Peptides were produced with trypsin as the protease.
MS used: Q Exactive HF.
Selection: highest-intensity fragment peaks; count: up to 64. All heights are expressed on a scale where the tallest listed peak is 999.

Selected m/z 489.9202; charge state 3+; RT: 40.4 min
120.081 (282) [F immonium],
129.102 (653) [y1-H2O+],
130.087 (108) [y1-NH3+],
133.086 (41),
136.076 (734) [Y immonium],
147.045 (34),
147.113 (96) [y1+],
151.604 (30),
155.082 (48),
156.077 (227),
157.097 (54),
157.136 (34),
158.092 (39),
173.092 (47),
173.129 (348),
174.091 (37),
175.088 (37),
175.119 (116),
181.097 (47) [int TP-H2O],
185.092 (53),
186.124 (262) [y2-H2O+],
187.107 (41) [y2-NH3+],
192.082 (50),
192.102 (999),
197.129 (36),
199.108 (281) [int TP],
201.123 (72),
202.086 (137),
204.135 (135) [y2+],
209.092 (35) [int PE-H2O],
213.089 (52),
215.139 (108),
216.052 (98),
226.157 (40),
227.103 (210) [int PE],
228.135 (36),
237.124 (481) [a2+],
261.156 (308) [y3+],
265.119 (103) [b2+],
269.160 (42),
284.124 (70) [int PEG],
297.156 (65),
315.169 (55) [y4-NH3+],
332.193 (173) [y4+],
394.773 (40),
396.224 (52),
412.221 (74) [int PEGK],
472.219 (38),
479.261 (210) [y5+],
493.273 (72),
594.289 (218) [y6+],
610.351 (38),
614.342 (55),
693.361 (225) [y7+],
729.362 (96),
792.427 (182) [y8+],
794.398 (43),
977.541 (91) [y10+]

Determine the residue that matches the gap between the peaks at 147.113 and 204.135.
Difference 57.022, in line with glycine (G) (residue mass 57.021).

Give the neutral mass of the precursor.
Result 1466.739 Da; calc: (m/z − 1.00728) × 3.

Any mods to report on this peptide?
No modification to report.

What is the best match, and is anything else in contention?
YTPEGKVVDFAGGK
Match probability: 99%

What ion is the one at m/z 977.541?
m/z 977.541 is identified as y10+, representing the last 10 residues (GKVVDFAGGK), charge 1+.

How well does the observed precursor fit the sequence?
By calculation the m/z is 489.9208, which means an error of -1.2 ppm.

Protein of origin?
SMP-30/Gluconolactonase/LRE-like region domain-containing protein (IFM60648_05538, A0ABQ1ADR5, Aspergillus lentulus), residues 302 to 315 (shared; other genes: 2).

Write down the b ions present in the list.
b2.